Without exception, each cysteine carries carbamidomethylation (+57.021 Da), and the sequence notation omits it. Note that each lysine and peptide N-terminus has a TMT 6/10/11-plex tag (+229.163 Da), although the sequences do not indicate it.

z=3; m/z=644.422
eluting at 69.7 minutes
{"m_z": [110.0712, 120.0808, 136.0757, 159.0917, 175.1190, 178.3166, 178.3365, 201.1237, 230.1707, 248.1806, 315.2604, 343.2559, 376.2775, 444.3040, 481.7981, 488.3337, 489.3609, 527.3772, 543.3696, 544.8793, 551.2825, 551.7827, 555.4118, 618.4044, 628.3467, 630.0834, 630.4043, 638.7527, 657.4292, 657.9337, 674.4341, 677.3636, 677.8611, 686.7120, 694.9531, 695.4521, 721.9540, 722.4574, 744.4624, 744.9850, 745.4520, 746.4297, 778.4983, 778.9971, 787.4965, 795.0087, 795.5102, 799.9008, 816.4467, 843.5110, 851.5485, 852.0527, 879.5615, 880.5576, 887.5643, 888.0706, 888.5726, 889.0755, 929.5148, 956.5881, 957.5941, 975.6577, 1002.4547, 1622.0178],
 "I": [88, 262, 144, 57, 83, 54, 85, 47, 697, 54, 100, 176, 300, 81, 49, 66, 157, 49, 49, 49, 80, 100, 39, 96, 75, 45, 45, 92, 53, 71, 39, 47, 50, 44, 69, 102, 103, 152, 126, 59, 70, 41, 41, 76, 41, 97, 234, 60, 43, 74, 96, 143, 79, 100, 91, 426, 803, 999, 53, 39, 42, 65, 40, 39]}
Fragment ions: 376.2775 is y1; 489.3609 is y2; 618.4044 is y3; 975.6577 is y4; 488.3337 is y4++; 544.8793 is y5++; 694.9531 is y8++; 795.0087 is y10++; 343.2559 is b1; 444.3040 is b2; 543.3696 is b3; 630.4043 is b4; 843.5110 is b6; 657.4292 is b8++; 721.9540 is b9++; 778.4983 is b10++; 315.2604 is a1; 638.7527 is prec-NH3+++; 230.1707 is whole tag; 657.9337 is b8++ M+1; 695.4521 is y8++ M+1; 722.4574 is b9++ M+1; 778.9971 is b10++ M+1
Candidate: LTVSNVLKEIK - 99%
Calculated monoisotopic mass: 1930.2435 Da | Matched intensity: 35% | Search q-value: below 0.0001 | Protein: Transferrin receptor protein 1 (TFRC, P02786) | Organism: Homo sapiens | Observed mass: 1930.244 Da | Residues the ladder does not order: N5-V6

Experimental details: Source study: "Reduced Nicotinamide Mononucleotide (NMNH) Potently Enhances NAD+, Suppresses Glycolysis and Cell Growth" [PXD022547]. The biological material was derived from Homo sapiens. Sample conditions: material: cultured cells. Enzyme used for proteolysis: trypsin. Fragmentation: HCD; instrument: Orbitrap Fusion Lumos.